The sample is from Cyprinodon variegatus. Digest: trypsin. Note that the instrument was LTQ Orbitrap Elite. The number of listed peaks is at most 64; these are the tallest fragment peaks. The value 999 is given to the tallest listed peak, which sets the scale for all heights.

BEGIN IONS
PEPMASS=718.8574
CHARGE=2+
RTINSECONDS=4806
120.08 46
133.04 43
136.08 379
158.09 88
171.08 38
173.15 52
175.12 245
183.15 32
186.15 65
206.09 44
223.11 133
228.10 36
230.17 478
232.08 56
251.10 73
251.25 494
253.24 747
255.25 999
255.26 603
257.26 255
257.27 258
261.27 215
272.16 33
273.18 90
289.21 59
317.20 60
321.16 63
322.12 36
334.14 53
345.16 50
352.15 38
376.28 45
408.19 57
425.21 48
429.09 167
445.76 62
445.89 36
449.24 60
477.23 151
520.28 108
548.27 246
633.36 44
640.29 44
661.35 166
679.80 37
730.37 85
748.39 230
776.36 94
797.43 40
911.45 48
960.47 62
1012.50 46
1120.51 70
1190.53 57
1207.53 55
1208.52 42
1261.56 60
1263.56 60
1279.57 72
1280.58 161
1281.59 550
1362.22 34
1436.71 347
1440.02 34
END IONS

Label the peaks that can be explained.
- 230.17: intact tag
- 136.08: immonium Y
- 1436.71: precursor
- 548.27: b3
- 175.12: y1
- 748.39: b5
- 661.35: b4
- 477.23: b2
- 520.28: a3
- 776.36: y6
- 158.09: y1-NH3
- 730.37: b5-H2O
- 1120.51: y9
- 321.16: y2-NH3
- 960.47: y8
- 317.20: b1
- 449.24: a2
- 289.21: a1
- 408.19: y3-NH3
- 334.14: int SYT-H2O
- 345.16: int C(+57.02)AI
- 425.21: y3
- 911.45: b6
- 1012.50: b7
- 633.36: a4
- 133.04: immonium C(cam)
- 352.15: int SYT
- 272.16: int AIS

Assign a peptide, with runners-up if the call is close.
* (+229.16)-SC(+57.02)AISYTSYR [99%]

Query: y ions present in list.
y1, y3, y6, y8 and y9.

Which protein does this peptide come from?
Terpene cyclase/mutase family member (A0A3Q2GRI9), residues 698 to 707.

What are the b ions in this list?
b1, b2, b3, b4, b5, b6 and b7.

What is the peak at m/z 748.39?
The signal at m/z 748.39 is annotated b5: the first 5 residues (SCAIS), charge 1+.